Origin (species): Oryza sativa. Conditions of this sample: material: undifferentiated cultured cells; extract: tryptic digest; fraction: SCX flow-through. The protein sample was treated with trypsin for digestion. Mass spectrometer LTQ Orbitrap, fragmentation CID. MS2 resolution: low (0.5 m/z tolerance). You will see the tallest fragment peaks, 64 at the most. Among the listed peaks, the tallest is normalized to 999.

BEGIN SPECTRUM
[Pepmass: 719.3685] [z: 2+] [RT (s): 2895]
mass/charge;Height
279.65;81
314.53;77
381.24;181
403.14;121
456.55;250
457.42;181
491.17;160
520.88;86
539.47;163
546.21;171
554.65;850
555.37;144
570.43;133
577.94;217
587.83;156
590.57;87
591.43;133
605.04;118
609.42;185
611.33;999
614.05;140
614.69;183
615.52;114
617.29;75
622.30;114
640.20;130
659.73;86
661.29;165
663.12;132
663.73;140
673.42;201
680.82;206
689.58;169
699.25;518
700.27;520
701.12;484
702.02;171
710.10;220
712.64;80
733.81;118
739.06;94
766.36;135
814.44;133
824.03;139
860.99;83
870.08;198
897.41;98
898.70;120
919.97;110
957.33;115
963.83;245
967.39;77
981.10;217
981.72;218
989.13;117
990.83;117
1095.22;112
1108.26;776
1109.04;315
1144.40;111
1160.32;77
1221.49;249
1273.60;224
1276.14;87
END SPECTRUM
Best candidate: TDLPNVVELYM[+15.9949]K (very strong, 99%)
PTMs: oxidation on M11 | Elemental formula: C64H104N14O21S | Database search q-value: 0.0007 | Order taken from the database: T1-D2, P4-N5, L9-Y10, M11-K12
Peak annotations: y4 570.43 | y5 +E 699.25 | y7 +VV 897.41 | y9 +PN 1108.26 | y9++ 554.65 | y10 +L 1221.49 | y10++ 611.33 | b6 640.20 | b10 1144.40 | b6-H2O 622.30 | b11-H2O 1273.60